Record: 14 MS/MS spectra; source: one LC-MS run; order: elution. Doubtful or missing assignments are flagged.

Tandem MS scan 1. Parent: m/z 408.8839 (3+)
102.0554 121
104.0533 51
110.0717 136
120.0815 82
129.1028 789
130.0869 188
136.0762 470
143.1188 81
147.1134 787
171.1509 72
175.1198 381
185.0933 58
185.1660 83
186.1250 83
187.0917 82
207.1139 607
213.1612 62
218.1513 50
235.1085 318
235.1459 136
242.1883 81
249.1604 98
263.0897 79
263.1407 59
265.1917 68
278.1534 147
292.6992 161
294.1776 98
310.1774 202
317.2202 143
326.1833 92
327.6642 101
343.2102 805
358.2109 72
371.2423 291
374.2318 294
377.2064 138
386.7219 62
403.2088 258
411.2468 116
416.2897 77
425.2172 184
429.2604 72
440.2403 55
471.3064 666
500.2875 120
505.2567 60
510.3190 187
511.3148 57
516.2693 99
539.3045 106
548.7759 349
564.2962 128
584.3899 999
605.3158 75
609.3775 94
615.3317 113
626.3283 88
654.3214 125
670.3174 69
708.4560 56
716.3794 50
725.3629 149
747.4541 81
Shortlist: {"TRIEAFVEM(ox)I": "35%", "other": "65%"}
Measured neutral mass: 1223.630 Da
Ions assigned: Imm-E (102.0554), Imm-M (104.0533), Imm-F (120.0815), b3 2+ (186.1250), b3 (371.2423), p-NH3 3+ (403.2088), b4 (500.2875), y5 (654.3214), y6 (725.3629)
Likely also present: AYLKPAR/2 at m/z 409.75, with y1 (175.1198), b2 (235.1085), y3 (343.2102), y4 (471.3064), y5 (584.3899), y6 (747.4541)

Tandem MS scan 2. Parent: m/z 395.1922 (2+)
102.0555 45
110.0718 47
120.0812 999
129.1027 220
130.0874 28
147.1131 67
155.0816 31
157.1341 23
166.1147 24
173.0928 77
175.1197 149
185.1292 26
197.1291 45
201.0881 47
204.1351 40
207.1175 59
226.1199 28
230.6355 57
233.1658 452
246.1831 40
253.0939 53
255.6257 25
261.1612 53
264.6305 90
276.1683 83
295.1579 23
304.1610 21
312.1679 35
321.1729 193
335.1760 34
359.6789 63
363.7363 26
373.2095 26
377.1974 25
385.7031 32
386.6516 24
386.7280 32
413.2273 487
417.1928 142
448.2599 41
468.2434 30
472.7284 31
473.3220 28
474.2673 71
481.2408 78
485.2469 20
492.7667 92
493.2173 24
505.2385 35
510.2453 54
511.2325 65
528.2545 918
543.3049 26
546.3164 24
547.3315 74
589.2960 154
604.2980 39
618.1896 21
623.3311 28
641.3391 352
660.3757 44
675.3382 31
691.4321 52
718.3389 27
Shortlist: {"AEDGLER": "90%"}
Elemental formula: C31H52N10O14
Precursor mass error: +4.3 ppm
Backbone bonds with an ion: 5 of 6
Protein: TolQ protein (tolQ-2, Q726K8)
Position in protein: 48-54
Species: Nitratidesulfovibrio vulgaris
Measured neutral mass: 788.370 Da
Ions assigned: Imm-E (102.0555), a2 (173.0928), y1 (175.1197), b2 (201.0881), y2 (304.1610), y6 2+ (359.6789), y4 (474.2673), y5 (589.2960), y6 (718.3389)

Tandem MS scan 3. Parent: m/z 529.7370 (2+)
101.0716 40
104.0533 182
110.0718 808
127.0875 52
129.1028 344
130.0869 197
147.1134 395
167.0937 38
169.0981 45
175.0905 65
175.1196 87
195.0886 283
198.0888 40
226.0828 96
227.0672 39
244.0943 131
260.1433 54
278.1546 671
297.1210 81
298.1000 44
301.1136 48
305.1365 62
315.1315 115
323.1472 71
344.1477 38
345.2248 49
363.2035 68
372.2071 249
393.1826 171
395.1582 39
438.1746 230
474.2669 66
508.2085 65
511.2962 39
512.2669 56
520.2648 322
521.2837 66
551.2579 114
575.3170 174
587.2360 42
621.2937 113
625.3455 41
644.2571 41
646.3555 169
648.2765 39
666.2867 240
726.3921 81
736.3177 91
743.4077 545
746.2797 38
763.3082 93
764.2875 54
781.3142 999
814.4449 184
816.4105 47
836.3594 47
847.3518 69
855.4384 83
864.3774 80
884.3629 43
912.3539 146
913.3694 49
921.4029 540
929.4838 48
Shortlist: {"HGQDLDDMK": "99%"}
Elemental formula: C42H67N13O17S
Precursor mass error: +9.1 ppm
Backbone bonds with an ion: 8 of 8
Protein: Hemolysin-type calcium-binding repeat protein (DVU_1012, Q72DB7)
Position in protein: 959-967
Species: Nitratidesulfovibrio vulgaris
Measured neutral mass: 1057.459 Da
Ions assigned: Imm-Q (101.0716), Imm-M (104.0533), Imm-H (110.0718), y1-H2O (129.1028), y1-NH3 (130.0869), y1 (147.1134), a2 (167.0937), b2 (195.0886), y2-H2O (260.1433), y2 (278.1546), GQD internal (301.1136), b3-H2O (305.1365), b3 (323.1472), DLD internal (344.1477), y3 (393.1826), b4 (438.1746), y4 (508.2085), b5 (551.2579), y5 (621.2937), b6-H2O (648.2765), b6 (666.2867), y6 (736.3177), b7-H2O (763.3082), b7-NH3 (764.2875), b7 (781.3142), y7-NH3 (847.3518), y7 (864.3774), a8 (884.3629), b8 (912.3539), y8 (921.4029)
Likely also present: QDAPATEVAR/2 at m/z 529.27, with y1 (175.1196), b2 (244.0943), b3 (315.1315), y3 (345.2248), y4 (474.2669), y5 (575.3170), y6 (646.3555), y7 (743.4077), y8 (814.4449)

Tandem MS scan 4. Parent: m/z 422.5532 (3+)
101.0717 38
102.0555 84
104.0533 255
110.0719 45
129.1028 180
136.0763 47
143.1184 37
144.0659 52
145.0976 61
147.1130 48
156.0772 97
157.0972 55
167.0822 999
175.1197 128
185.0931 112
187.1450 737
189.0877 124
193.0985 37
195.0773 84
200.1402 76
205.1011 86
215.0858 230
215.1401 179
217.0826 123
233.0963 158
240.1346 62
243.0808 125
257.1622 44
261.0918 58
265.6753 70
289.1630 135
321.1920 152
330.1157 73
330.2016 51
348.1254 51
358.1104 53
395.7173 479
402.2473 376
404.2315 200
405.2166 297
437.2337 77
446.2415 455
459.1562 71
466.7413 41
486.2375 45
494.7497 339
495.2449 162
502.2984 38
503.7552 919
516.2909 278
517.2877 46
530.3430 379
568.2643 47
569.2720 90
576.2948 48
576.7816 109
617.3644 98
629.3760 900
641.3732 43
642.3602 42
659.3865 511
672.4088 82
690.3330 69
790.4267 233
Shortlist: {"LGYNKNWQSR": "90%"}
Elemental formula: C56H84N18O16
Precursor mass error: +5.1 ppm
Backbone bonds with an ion: 5 of 9
Protein: Small ribosomal subunit protein uS3 (rpsC, Q72CH4)
Position in protein: 12-21
Species: Nitratidesulfovibrio vulgaris
Measured neutral mass: 1264.638 Da
Ions assigned: Imm-Q (101.0717), Imm-Y (136.0763), a2 (143.1184), y1 (175.1197), y7 2+ (466.7413), y9-NH3 2+ (568.2643), y4 (576.2948), y9 2+ (576.7816), y5 (690.3330)
Likely also present: EMDTMEKLNR/3 at m/z 422.87, with b2 (261.0918), y2 (289.1630), y3 (402.2473), y4 (530.3430), y5 (659.3865), y6 (790.4267)

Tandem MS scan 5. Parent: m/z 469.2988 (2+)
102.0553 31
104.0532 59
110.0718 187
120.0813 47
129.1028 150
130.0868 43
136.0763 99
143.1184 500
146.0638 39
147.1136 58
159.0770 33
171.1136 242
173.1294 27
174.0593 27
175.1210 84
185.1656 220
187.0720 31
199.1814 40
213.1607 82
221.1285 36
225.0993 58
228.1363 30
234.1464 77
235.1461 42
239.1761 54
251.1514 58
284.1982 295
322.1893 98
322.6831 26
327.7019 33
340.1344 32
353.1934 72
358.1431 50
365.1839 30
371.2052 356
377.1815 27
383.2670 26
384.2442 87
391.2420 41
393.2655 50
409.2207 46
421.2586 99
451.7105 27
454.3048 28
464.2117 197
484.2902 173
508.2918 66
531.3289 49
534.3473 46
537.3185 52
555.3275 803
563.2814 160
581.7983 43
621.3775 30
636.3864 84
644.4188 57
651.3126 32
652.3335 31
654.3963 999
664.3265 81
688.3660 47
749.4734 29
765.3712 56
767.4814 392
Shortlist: {"GLIVAIHSK": "99%"}
Elemental formula: C43H76N12O11
Precursor mass error: +7.9 ppm
Backbone bonds with an ion: 7 of 8
Protein: Replication factor A1 (MMP0122, Q6M0Z6)
Position in protein: 165-173
Species: Methanococcus maripaludis
Measured neutral mass: 936.583 Da
Ions assigned: Imm-H (110.0718), y1-H2O (129.1028), y1-NH3 (130.0868), a2 (143.1184), y1 (147.1136), b2 (171.1136), IV-CO internal (185.1656), IV internal (213.1607), HS internal (225.0993), y2 (234.1464), IH internal (251.1514), b3 (284.1982), AIH internal (322.1893), y6 2+ (327.7019), y3-H2O (353.1934), y3 (371.2052), b4 (383.2670), y7 2+ (384.2442), AIHS internal (409.2207), VAIH internal (421.2586), b5 (454.3048), y4 (484.2902), y5-H2O (537.3185), y5 (555.3275), y6-H2O (636.3864), y6 (654.3963), y7-H2O (749.4734), y7 (767.4814)

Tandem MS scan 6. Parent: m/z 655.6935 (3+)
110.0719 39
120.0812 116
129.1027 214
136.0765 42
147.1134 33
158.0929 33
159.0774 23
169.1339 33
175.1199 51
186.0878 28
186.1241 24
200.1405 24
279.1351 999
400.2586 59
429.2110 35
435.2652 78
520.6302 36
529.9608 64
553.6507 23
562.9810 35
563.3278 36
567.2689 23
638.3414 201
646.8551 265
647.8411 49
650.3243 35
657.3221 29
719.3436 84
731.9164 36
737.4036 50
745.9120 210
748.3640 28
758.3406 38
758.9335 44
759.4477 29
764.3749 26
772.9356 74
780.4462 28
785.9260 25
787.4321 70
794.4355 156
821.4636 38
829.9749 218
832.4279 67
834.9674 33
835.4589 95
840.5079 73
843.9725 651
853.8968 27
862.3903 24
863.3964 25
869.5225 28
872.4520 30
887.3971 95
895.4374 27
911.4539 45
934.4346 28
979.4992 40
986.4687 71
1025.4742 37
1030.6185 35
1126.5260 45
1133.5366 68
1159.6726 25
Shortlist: {"NGKEVEHRKEIGLPVPY": "90%"}
Elemental formula: C88H141N25O26
Precursor mass error: +5.4 ppm
Backbone bonds with an ion: 5 of 16
Protein: Coenzyme F420 hydrogenase subunit beta (fruB, Q6LXG6)
Position in protein: 266-282
Species: Methanococcus maripaludis
Measured neutral mass: 1964.059 Da
Ions assigned: Imm-H (110.0719), Imm-Y (136.0765), GK internal (186.1241), y2 (279.1351), b4 (429.2110), b6 (657.3221), b13-NH3 2+ (737.4036), b13 2+ (745.9120), b14-NH3 2+ (785.9260), b14 2+ (794.4355), b15-H2O 2+ (834.9674), b15-NH3 2+ (835.4589), b15 2+ (843.9725)

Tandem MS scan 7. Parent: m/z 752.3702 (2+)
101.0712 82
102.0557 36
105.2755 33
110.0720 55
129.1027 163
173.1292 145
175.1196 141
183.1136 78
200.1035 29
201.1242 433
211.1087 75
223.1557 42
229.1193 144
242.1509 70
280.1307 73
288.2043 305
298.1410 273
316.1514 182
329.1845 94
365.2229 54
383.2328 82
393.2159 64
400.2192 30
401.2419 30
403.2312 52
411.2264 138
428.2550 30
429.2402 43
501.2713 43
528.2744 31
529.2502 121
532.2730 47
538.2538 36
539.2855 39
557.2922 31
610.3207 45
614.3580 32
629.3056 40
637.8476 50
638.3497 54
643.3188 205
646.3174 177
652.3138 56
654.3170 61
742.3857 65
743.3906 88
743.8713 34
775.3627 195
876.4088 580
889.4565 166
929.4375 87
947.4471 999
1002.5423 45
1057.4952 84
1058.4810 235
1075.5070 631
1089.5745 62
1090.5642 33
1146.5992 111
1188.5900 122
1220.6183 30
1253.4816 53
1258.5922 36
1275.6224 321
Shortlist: {"EVSLQATENEDIR": "99%"}
Elemental formula: C61H102N18O26
Precursor mass error: +3.0 ppm
Backbone bonds with an ion: 11 of 12
Protein: Hydroxylamine reductase (hcp, Q6LZA9)
Position in protein: 130-142
Species: Methanococcus maripaludis
Measured neutral mass: 1502.726 Da
Ions assigned: Imm-Q (101.0712), a1 (102.0557), y1 (175.1196), QA internal (200.1035), a2 (201.1242), b2-H2O (211.1087), b2 (229.1193), LQ internal (242.1509), y2 (288.2043), b3-H2O (298.1410), b3 (316.1514), SLQ internal (329.1845), SLQA internal (400.2192), a4 (401.2419), y3 (403.2312), b4-H2O (411.2264), VSLQ internal (428.2550), b4 (429.2402), y9-H2O 2+ (529.2502), y4 (532.2730), y9 2+ (538.2538), b5-H2O (539.2855), b5 (557.2922), b6-H2O (610.3207), y11-H2O 2+ (629.3056), y5 (646.3174), y6 (775.3627), y7 (876.4088), y8-H2O (929.4375), y8 (947.4471), y9-H2O (1057.4952), y9-NH3 (1058.4810), y9 (1075.5070), y10 (1188.5900), y11-NH3 (1258.5922), y11 (1275.6224)
Likely also present: LDKGSIFVPAQGDR/2 at m/z 751.90, with b5 (501.2713), y6 (643.3188), y7 (742.3857), y8 (889.4565), y9 (1002.5423), y10 (1089.5745), y11 (1146.5992)

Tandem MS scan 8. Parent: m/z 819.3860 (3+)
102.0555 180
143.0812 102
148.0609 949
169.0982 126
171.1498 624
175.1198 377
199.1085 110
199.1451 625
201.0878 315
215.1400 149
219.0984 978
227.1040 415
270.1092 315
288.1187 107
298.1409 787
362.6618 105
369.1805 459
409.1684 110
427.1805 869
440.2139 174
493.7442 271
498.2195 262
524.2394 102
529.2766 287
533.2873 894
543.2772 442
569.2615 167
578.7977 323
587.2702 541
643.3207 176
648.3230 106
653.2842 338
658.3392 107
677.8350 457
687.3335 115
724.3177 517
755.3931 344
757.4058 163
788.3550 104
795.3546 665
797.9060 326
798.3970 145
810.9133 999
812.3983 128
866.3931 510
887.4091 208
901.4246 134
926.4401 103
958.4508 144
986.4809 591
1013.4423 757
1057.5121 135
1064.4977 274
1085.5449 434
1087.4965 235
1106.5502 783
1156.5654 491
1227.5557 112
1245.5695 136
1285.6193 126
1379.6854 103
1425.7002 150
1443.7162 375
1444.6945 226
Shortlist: {"VVSEDKVNDVAESAPAEEPEAAAE": "90%"}
Elemental formula: C102H162N26O44
Precursor mass error: +5.0 ppm
Backbone bonds with an ion: 11 of 23
Protein: Large ribosomal subunit protein bL9 (rplI, Q72DH1)
Position in protein: 144-167
Species: Nitratidesulfovibrio vulgaris
Measured neutral mass: 2455.136 Da
Ions assigned: Imm-E (102.0555), AA internal (143.0812), y1 (148.0609), AP internal (169.0982), a2 (171.1498), EP-CO internal (199.1085), b2 (199.1451), y2-H2O (201.0878), y2 (219.0984), EP internal (227.1040), AES-H2O internal (270.1092), AES internal (288.1187), PAE internal (298.1409), APAE internal (369.1805), PAEE internal (427.1805), PEAAA internal (440.2139), b9 2+ (493.7442), PAEEP internal (524.2394), b10 2+ (543.2772), y6-H2O (569.2615), b11 2+ (578.7977), y6 (587.2702), b12 2+ (643.3207), b6 (658.3392), b13-H2O 2+ (677.8350), b7 (757.4058), b18-H2O 2+ (926.4401), b9 (986.4809), y10 (1013.4423), b10 (1085.5449), b11 (1156.5654), b12 (1285.6193), b14-H2O (1425.7002), b14 (1443.7162)

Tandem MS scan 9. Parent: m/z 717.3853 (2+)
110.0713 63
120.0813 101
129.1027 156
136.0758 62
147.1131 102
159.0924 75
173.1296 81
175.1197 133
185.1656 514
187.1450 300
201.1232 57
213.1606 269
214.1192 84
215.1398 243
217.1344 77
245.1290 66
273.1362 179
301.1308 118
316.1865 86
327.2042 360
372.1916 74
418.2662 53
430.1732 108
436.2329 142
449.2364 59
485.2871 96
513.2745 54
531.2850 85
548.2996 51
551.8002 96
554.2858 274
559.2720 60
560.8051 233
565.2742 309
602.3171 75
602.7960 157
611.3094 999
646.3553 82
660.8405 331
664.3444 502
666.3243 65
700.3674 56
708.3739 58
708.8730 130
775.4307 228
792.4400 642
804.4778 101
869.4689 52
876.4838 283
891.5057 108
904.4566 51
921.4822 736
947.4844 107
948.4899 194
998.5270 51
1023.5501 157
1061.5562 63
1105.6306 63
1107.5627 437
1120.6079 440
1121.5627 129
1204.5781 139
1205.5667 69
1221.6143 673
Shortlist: {"LVNWEKVENFR": "99%"}
Elemental formula: C66H100N18O18
Precursor mass error: +6.8 ppm
Backbone bonds with an ion: 9 of 10
Protein: Pyruvate:ferredoxin oxidoreductase (poR, Q726T1)
Position in protein: 194-204
Species: Nitratidesulfovibrio vulgaris
Measured neutral mass: 1432.756 Da
Ions assigned: Imm-F (120.0813), Imm-W (159.0924), y1 (175.1197), a2 (185.1656), b2 (213.1606), VN internal (214.1192), NW-CO internal (273.1362), NW internal (301.1308), b3 (327.2042), NWE internal (430.1732), y3 (436.2329), y8 2+ (554.2858), y4 (565.2742), y9-NH3 2+ (602.7960), y9 2+ (611.3094), y10 2+ (660.8405), y5 (664.3444), p-H2O 2+ (708.3739), p-NH3 2+ (708.8730), y6 (792.4400), y7-NH3 (904.4566), y7 (921.4822), b8 (998.5270), y8 (1107.5627), y9-NH3 (1204.5781), y9 (1221.6143)

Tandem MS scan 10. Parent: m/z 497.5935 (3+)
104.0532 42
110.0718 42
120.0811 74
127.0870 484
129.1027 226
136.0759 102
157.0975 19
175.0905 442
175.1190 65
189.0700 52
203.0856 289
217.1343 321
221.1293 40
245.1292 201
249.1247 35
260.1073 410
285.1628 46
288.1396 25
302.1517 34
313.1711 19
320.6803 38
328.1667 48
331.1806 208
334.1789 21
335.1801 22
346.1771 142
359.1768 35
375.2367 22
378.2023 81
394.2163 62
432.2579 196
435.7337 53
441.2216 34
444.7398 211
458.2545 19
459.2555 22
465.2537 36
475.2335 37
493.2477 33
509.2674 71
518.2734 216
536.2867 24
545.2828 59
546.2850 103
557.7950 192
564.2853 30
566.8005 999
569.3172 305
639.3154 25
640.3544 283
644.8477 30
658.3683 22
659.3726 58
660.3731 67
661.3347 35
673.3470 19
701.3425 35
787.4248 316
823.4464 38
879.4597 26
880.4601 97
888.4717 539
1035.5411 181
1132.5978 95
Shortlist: {"AMGVPFTFAHGSIR": "99%"}
Elemental formula: C68H103N19O17S
Precursor mass error: +5.8 ppm
Backbone bonds with an ion: 11 of 13
Protein: Cysteine desulfurase (DVU_0664, Q72EB4)
Position in protein: 337-350
Species: Nitratidesulfovibrio vulgaris
Measured neutral mass: 1489.759 Da
Ions assigned: Imm-M (104.0532), Imm-H (110.0718), Imm-F (120.0811), GV-CO internal (129.1027), GV internal (157.0975), a2 (175.0905), y1 (175.1190), MG internal (189.0700), b2 (203.0856), PF-CO internal (217.1343), FT-CO internal (221.1293), PF internal (245.1292), FT internal (249.1247), b3 (260.1073), y5 2+ (285.1628), MGV internal (288.1396), y6 2+ (320.6803), PFT-H2O internal (328.1667), a4 (331.1806), PFT internal (346.1771), b4 (359.1768), y3 (375.2367), y7 2+ (394.2163), y4 (432.2579), y8-H2O 2+ (435.7337), y8 2+ (444.7398), PFTF internal (493.2477), y9-H2O 2+ (509.2674), y9 2+ (518.2734), y10-H2O 2+ (557.7950), PFTFA internal (564.2853), y10 2+ (566.8005), y5 (569.3172), y6 (640.3544), y12 2+ (644.8477), PFTFAH internal (701.3425), y7 (787.4248), y8 (888.4717), y9 (1035.5411), y10 (1132.5978)
Likely also present: LGYISPWR/2 at m/z 496.28, with b3 (334.1789), y3 (458.2545), y4 (545.2828), y5 (658.3683)

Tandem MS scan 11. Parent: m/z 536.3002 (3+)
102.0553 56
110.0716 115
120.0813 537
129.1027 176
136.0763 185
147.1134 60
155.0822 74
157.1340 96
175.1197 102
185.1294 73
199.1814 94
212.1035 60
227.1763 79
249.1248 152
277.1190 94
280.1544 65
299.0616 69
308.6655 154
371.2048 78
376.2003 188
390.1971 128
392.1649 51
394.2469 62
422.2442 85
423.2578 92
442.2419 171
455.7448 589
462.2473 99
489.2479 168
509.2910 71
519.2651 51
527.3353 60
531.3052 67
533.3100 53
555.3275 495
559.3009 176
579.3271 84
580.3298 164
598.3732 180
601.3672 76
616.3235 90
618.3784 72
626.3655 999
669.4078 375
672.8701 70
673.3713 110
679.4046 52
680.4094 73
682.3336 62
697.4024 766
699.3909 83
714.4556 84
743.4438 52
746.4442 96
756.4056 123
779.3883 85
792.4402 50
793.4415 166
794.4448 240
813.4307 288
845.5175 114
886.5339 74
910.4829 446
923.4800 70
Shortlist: {"RVDALAAPGGPLHGYL": "99%"}
Elemental formula: C73H115N21O20
Precursor mass error: +10.0 ppm
Backbone bonds with an ion: 9 of 15
Protein: 3-octaprenyl-4-hydroxybenzoate carboxy-lyase family protein (DVU_2320, Q729N0)
Position in protein: 597-612
Species: Nitratidesulfovibrio vulgaris
Measured neutral mass: 1605.879 Da
Ions assigned: Imm-H (110.0716), Imm-Y (136.0763), PG internal (155.0822), AL-CO internal (157.1340), AL internal (185.1294), PGG internal (212.1035), b3 (371.2048), PGGPL internal (422.2442), b4 (442.2419), y9 2+ (455.7448), y4 (489.2479), a5 (527.3353), b5 (555.3275), PGGPLH internal (559.3009), a6 (598.3732), b6 (626.3655), a7 (669.4078), b7 (697.4024), y6 (699.3909), y7 (756.4056), y8 (813.4307), y9 (910.4829)

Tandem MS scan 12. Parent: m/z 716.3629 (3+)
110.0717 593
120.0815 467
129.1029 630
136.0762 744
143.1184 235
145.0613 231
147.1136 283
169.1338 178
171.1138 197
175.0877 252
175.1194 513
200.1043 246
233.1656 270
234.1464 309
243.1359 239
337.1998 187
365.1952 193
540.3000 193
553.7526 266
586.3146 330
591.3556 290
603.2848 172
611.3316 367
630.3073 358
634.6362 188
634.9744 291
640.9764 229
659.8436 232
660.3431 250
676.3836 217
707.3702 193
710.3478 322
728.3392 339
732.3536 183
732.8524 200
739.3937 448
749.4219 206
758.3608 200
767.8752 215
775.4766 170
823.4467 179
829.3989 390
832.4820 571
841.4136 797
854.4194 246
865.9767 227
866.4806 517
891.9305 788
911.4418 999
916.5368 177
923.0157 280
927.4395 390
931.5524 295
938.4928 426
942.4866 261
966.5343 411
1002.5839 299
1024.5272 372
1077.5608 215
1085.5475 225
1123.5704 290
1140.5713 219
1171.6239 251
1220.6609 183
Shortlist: {"AQTLM(ox)THGAPVIGDGAAFFAR": "90%"}
Elemental formula: C95H147N27O28S
Precursor mass error: +1.8 ppm
Backbone bonds with an ion: 9 of 20
Protein: ADP-ribosylglycohydrolase family protein (DVU_3282, Q725Z2)
Position in protein: 150-170
Species: Nitratidesulfovibrio vulgaris
Measured neutral mass: 2146.067 Da
Ions assigned: Imm-H (110.0717), Imm-F (120.0815), y1 (175.1194), b2 (200.1043), y4 (540.3000), y5 (611.3316), y7 (739.3937), y8 (854.4194), y9 (911.4418), b9 (927.4395), y10 (1024.5272), b11 (1123.5704), y12 (1220.6609)

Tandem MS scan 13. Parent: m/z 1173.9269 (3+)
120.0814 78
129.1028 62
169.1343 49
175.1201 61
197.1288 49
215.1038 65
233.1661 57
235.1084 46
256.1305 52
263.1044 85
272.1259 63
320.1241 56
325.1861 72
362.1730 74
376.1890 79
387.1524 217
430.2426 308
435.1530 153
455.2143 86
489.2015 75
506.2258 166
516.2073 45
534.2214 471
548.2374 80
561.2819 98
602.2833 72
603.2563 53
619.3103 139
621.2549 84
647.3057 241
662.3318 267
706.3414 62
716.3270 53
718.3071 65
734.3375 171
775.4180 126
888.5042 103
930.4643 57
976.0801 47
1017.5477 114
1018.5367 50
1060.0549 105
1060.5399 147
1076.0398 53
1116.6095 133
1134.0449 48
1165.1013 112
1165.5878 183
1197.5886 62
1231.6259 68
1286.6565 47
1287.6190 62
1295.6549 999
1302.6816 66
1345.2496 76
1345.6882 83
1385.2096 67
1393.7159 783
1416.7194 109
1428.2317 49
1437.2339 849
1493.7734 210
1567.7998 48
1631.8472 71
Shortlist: {"GDVDFISPVPVQDYDQLSKNADVELITMPSAR": "99%"}
Elemental formula: C154H243N39O53S
Precursor mass error: +9.9 ppm
Backbone bonds with an ion: 20 of 31
Protein: Oligopeptide/dipeptide ABC transporter, periplasmic oligopeptide/dipeptide-binding protein (DVU_0169, Q72FP4)
Position in protein: 243-274
Species: Nitratidesulfovibrio vulgaris
Measured neutral mass: 3518.759 Da
Ions assigned: Imm-F (120.0814), PV-CO internal (169.1343), y1 (175.1201), PV internal (197.1288), DV internal (215.1038), DF-CO internal (235.1084), PSA internal (256.1305), DF internal (263.1044), b3 (272.1259), PVQ internal (325.1861), VDF internal (362.1730), DFI internal (376.1890), b4 (387.1524), y4 (430.2426), a5 (506.2258), b5-H2O (516.2073), b5 (534.2214), y5 (561.2819), a6 (619.3103), b6 (647.3057), y6 (662.3318), a7 (706.3414), b7-H2O (716.3270), PVQDYD internal (718.3071), b7 (734.3375), y7 (775.4180), y8 (888.5042), b9 (930.4643), y9 (1017.5477), y19 2+ (1076.0398), y10 (1116.6095), y21 2+ (1197.5886), y11 (1231.6259), y23-H2O 2+ (1286.6565), y23 2+ (1295.6549), y12 (1302.6816), y25-NH3 2+ (1385.2096), y25 2+ (1393.7159), y13 (1416.7194), y26-H2O 2+ (1428.2317), y26 2+ (1437.2339), y27 2+ (1493.7734), y15 (1631.8472)

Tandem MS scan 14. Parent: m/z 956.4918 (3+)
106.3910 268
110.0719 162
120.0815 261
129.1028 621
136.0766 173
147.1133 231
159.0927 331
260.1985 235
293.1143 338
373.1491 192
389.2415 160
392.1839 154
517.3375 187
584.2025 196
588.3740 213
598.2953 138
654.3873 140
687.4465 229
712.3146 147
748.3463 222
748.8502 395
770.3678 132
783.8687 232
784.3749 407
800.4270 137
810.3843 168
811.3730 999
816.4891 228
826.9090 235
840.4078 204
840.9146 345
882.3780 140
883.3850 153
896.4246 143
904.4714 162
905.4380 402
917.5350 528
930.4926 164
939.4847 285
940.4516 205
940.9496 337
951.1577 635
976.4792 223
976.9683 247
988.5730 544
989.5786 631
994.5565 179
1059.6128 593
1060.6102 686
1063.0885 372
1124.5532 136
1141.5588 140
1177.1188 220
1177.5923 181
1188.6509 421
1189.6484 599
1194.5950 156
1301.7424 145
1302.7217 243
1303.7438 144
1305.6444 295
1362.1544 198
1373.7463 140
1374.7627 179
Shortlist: {"GTDNEEVHKLAWDALEAATEVAKELK": "99%"}
Elemental formula: C125H199N33O44
Precursor mass error: +6.5 ppm
Backbone bonds with an ion: 14 of 25
Protein: Fructose-1,6-bisphosphate aldolase/phosphatase (fbp, Q6M0F4)
Position in protein: 64-89
Species: Methanococcus maripaludis
Measured neutral mass: 2866.454 Da
Ions assigned: Imm-H (110.0719), y1-H2O (129.1028), y1 (147.1133), Imm-W (159.0927), y2 (260.1985), y3 (389.2415), y4 (517.3375), y5 (588.3740), y6 (687.4465), b13 2+ (748.3463), b13 2+ M+1 (748.8502), b14 2+ (783.8687), b14 2+ M+1 (784.3749), y7 (816.4891), b15 2+ (840.4078), b15 2+ M+1 (840.9146), b16-NH3 2+ (896.4246), y8 (917.5350), b17 2+ (940.4516), b17 2+ M+1 (940.9496), y9 (988.5730), y9 M+1 (989.5786), y10 (1059.6128), y10 M+1 (1060.6102), y11 (1188.6509), y11 M+1 (1189.6484), b11 (1194.5950), y12 (1301.7424)

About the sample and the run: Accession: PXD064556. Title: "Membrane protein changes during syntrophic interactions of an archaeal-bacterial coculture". Species listed for the study: Nitratidesulfovibrio vulgaris str. Hildenborough and Methanococcus maripaludis S2. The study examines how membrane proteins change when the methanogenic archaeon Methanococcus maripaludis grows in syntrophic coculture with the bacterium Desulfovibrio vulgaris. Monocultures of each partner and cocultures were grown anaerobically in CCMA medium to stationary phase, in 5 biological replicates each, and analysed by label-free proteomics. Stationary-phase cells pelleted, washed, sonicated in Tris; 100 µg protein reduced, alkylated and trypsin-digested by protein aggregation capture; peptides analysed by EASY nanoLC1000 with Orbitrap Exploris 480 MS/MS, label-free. The sample: material: whole cells; medium: CCMA medium, anaerobic, 37 °C; time: stationary phase. Digested with trypsin. Tandem mass spectra were obtained on Orbitrap Exploris 480 by means of HCD fragmentation.